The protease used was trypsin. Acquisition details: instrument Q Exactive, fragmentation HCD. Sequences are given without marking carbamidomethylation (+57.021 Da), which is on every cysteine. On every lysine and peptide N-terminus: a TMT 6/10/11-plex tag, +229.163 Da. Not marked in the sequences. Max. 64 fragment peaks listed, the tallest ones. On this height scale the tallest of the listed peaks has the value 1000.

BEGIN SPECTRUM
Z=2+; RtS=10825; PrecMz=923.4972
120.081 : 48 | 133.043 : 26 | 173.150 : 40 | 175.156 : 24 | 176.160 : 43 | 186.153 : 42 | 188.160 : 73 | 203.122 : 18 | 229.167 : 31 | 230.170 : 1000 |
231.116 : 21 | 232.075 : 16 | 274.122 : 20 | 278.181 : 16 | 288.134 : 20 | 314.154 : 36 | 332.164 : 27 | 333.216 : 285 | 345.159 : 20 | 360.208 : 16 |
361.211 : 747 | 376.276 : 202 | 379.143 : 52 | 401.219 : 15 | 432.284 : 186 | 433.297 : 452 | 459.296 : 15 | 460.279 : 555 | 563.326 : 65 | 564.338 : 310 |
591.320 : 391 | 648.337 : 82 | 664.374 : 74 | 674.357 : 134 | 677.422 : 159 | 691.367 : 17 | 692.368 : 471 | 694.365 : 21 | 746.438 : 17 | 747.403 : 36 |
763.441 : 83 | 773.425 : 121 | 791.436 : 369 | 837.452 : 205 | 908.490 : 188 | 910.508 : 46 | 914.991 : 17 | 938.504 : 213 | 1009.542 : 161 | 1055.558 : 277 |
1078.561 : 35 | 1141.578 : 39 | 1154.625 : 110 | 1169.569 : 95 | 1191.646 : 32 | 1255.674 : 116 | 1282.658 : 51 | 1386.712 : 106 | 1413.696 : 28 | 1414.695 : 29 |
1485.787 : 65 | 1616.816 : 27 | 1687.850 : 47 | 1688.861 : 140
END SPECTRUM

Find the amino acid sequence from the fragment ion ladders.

From precursor m/z 923.4972 and charge 2+, the neutral mass comes to 1844.980 Da.

Beginning at water plus a proton (19.018), read the y ions from the C-terminus:
y1 376.276: +357.258 = K(+229.16)
y2 433.297: +57.021 = G
y3 564.338: +131.041 = M
y4 677.422: +113.084 = L/I
y5 837.452: +160.030 = C(+57.02)
y6 908.490: +71.038 = A
y7 1055.558: +147.068 = F
y8 1154.625: +99.067 = V
y9 1255.674: +101.049 = T
y10 1386.712: +131.038 = M
y11 1485.787: +99.075 = V
Interval from the last y ion to the full peptide (MH+): 360.20 = M with the terminal +229.16

b-ion ladder, read starting at the N-terminus, from a single proton (1.007):
b1 361.211: +360.204 = M with the terminal +229.16
b2 460.279: +99.068 = V
b3 591.320: +131.041 = M
b4 692.368: +101.048 = T
b5 791.436: +99.068 = V
b6 938.504: +147.068 = F
b7 1009.542: +71.038 = A
b8 1169.569: +160.027 = C(+57.02)
b9 1282.658: +113.089 = L/I
b10 1413.696: +131.038 = M
Taking water and the last b ion from MH+ leaves 414.28 = a gap, perhaps G + K(+229.16)

The match is the peptide MVMTVFACLMGK. Its calculated mass is 1844.979 Da. Note that the steps do not separate L from I.

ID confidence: 0.99
Annotation:
- 376.276: y1
- 433.297: y2
- 564.338: y3
- 677.422: y4
- 837.452: y5
- 908.490: y6
- 1055.558: y7
- 1154.625: y8
- 1255.674: y9
- 1386.712: y10
- 1485.787: y11
- 361.211: b1
- 460.279: b2
- 591.320: b3
- 692.368: b4
- 791.436: b5
- 938.504: b6
- 1009.542: b7
- 1169.569: b8
- 1282.658: b9
- 1413.696: b10
- 674.357: b4-H2O
- 773.425: b5-H2O
- 333.216: a1
- 432.284: a2
- 563.326: a3
- 664.374: a4
- 763.441: a5
- 910.508: a6
- 1141.578: a8
- 914.991: parent-NH3(2+)
- 203.122: int VM-CO
- 231.116: int VM
- 232.075: int AC
- 274.122: int CL
- 314.154: int VMT-H2O
- 332.164: int VMT
- 345.159: int ACL
- 379.143: int FAC
- 120.081: immonium F
- 133.043: immonium C(cam)
- 230.170: tag ion
- 1414.695: b10+i